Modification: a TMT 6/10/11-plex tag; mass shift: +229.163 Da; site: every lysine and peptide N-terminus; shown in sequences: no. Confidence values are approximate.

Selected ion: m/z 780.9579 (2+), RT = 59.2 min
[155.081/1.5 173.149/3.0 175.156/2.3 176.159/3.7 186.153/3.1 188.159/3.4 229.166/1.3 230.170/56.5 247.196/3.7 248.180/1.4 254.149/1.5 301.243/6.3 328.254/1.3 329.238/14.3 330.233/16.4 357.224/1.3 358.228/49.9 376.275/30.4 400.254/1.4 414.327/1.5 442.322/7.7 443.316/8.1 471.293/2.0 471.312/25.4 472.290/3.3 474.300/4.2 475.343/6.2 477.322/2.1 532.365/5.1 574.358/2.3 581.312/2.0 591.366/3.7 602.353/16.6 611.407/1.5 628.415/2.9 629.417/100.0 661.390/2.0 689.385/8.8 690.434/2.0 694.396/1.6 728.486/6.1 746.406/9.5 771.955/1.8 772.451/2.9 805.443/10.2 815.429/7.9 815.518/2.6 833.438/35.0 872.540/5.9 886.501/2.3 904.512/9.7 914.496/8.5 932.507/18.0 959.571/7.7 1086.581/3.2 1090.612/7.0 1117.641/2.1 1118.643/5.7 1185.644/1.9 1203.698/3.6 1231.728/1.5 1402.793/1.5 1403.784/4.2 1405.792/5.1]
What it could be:
#1 TSYIAASYVK (high)
Error: +3.0 ppm | Cleavages seen: 4 of 9 | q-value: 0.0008 | Protein's organism: Drosophila melanogaster | Residues the ladder does not order: T1-Y3, A5-Y8
Fragment matches: 376.275 y1 | 475.343 y2 | 581.312 b3 | 694.396 b4 | 1185.644 b9 | 771.955 p-H2O 2+ | 230.170 cleaved tag | 772.451 p-H2O 2+ M+1

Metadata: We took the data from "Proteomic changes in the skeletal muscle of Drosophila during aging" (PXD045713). The material is from Drosophila melanogaster. The sample: run type: fraction series; strain: w1118; material: thorax (skeletal muscle), male; mixed conditions: age 1 week and 8 weeks; fraction: 4. Proteolysis: trypsin. Recorded with HCD fragmentation (instrument: Orbitrap Fusion).